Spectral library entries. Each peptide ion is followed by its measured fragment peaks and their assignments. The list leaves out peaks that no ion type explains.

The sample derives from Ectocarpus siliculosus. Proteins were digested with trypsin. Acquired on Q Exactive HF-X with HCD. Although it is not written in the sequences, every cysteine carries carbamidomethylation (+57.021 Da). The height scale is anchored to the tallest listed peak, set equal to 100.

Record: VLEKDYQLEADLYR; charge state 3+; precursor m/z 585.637
136.076 27 Imm-Y
157.109 10 y1-H2O
158.093 4 y1-NH3
175.119 23 y1
185.165 73 a2
213.160 35 b2
215.139 9 int. LE-CO
240.135 16 int. EK-H2O
243.134 11 int. LE
244.131 4 int. KD
251.103 5 int. DY-CO
258.145 6 int. EK
279.098 3 int. DY
298.105 3 int. EAD-H2O
300.157 3 int. ADL
316.115 3 int. EAD
321.155 9 y2-NH3
338.183 18 y2
342.202 4 b3
373.172 8 int. EKD
407.156 4 int. DYQ
430.217 3 b7-NH3++
438.725 7 b7++
451.267 48 y3
486.257 7 int. LEKD
535.255 8 int. KDYQ
566.295 42 y4
637.331 100 y5
707.350 11 y11++
762.866 7 y12-H2O++
763.370 9 y12-NH3++
766.374 93 y6
771.876 9 y12++
819.897 4 y13-NH3++
828.420 8 y13++
828.925 9 y13++ isotope
859.420 7 b7-NH3
876.448 30 b7
879.458 49 y7
989.527 8 b8
1007.515 11 y8
1170.582 8 y9
1268.577 3 y10-NH3
1285.606 13 y10
Confidence in the match: 99%

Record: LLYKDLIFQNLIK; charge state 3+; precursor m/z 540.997
120.081 100 Imm-F
129.102 80 y1-H2O
130.086 18 y1-NH3
136.076 31 Imm-Y
147.113 28 y1
187.145 8 y3++
199.181 84 a2
227.175 29 b2
260.196 17 y2
342.203 9 int. DLI
356.193 9 int. QNL
357.211 8 int. KDL
373.281 8 y3
381.729 7 y6++
390.177 22 int. FQN
407.192 12 int. YKD
470.296 12 y4-NH3
487.327 22 y4
503.259 23 int. IFQN
520.278 17 int. LYKD
598.359 19 y5-NH3
605.366 18 a5
615.380 31 y5
616.374 27 y10++
633.360 31 b5
697.902 8 y11++
698.403 11 y11++ isotope
718.453 14 a6
746.446 52 b6
762.450 94 y6
859.533 13 b7
875.536 17 y7
1103.645 29 y9
Confidence in the match: 99%

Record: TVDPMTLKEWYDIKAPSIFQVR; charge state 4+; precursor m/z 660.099
185.092 7 int. PS
201.105 5 int. PM-CO
201.123 26 b2
213.087 6 int. DP
228.134 7 int. QV
229.099 5 int. PM
233.165 4 int. IF-CO
242.186 7 int. LK
261.160 6 int. IF
313.223 4 int. IKA
316.152 9 b3
402.246 4 y3
423.746 17 y7++
445.176 5 int. DPMT
459.264 5 y8++
523.312 8 y9++
549.320 11 y4
579.850 5 y10++
580.350 6 y10++ isotope
662.392 6 y5
718.891 3 y12++
742.394 4 y18+++
749.435 10 y6
774.747 10 y19+++
796.886 4 b13++
797.391 5 b13++ isotope
811.933 4 y13++
812.432 4 y13++ isotope
813.088 7 y20+++
846.482 100 y7
876.445 6 y14++
917.520 50 y8
936.451 4 b16-NH3++
940.500 6 y15++
940.997 8 y15++ isotope
997.040 4 y16++
997.542 7 y16++ isotope
1045.628 13 y9
1047.586 9 y17++
1273.715 4 y11
Confidence in the match: 99%

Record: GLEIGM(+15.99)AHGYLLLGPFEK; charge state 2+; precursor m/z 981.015
136.076 43 Imm-Y
143.118 21 a2
147.113 27 y1
171.112 47 b2
258.146 13 y2-H2O
276.157 22 y2
300.157 48 b3
302.153 15 int. GPF
520.275 45 y4
577.298 100 y5
688.336 13 b7
690.389 42 y6
742.897 14 y14-CH4SO++
761.401 18 b8-CH4SO
774.896 30 y14++
797.401 16 a8
799.441 20 y15-CH4SO++
803.476 30 y7
818.419 12 b9-CH4SO
825.409 23 b8
831.444 28 y15++
972.500 35 precursor-NH3++
1079.614 12 y9
1094.563 15 b11-CH4SO
1136.627 55 y10
1158.556 32 b11
1256.645 21 y11-NH3
1271.653 28 b12
1273.695 46 y11
1320.728 29 b13-CH4SO
1344.742 23 y12
1384.724 30 b13
1441.750 23 b14
1484.801 30 y14-CH4SO
1548.811 19 y14
Confidence in the match: 99%

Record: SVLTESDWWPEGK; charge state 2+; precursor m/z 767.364
129.103 33 y1-H2O
130.087 9 y1-NH3
147.113 15 y1
159.091 12 Imm-W
159.113 57 a2
186.124 4 y2-H2O
187.108 48 b2
187.144 11 int. LT-CO
197.129 8 int. LT-H2O
199.108 4 int. PE-CO
204.135 20 y2
213.087 5 int. TE-H2O
215.139 13 int. LT
227.103 4 int. PE
231.098 5 int. TE
300.193 12 b3
315.167 4 y3-H2O
333.177 5 y3
383.229 5 b4-H2O
401.240 5 b4
412.219 6 y4-H2O
430.230 100 y4
512.276 4 b5-H2O
616.310 17 y5
732.349 3 b7
802.389 10 y6
900.406 5 b8-H2O
917.421 6 y7
918.417 10 b8
1004.445 17 y8
1133.482 11 y9
1234.540 18 y10
1347.614 8 y11
Confidence in the match: 99%

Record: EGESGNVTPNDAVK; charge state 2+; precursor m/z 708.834
102.055 17 a1
129.103 16 y1-H2O
130.086 7 y1-NH3
147.113 21 y1
159.077 9 a2
169.061 17 b2-H2O
187.072 22 b2
189.087 3 int. ES-CO
199.072 8 int. ES-H2O
212.103 3 int. PN
217.082 6 int. ES
246.182 7 y2
259.104 13 int. SGN
274.102 5 int. GES
298.104 20 b3-H2O
316.113 13 b3
317.218 12 y3
327.130 9 int. PND
358.171 3 int. SGNV
385.136 12 b4-H2O
398.168 9 int. PNDA
403.144 3 b4
432.244 5 y4
442.153 3 b5-H2O
497.237 10 int. PNDAV
542.268 3 y11-H2O++
546.286 5 y5
556.199 10 b6-H2O
557.185 12 b6-NH3
574.213 4 b6
625.330 4 y6-H2O
626.319 3 y6-NH3
643.341 100 y6
655.264 16 b7-H2O
673.286 4 b7
726.379 5 y7-H2O
744.388 90 y7
756.313 3 b8-H2O
757.301 3 b8-NH3
774.328 5 b8
843.458 28 y8
940.474 4 y9-NH3
957.505 13 y9
997.512 3 y10-NH3
1014.525 21 y10
1101.558 22 y11
Confidence in the match: 99%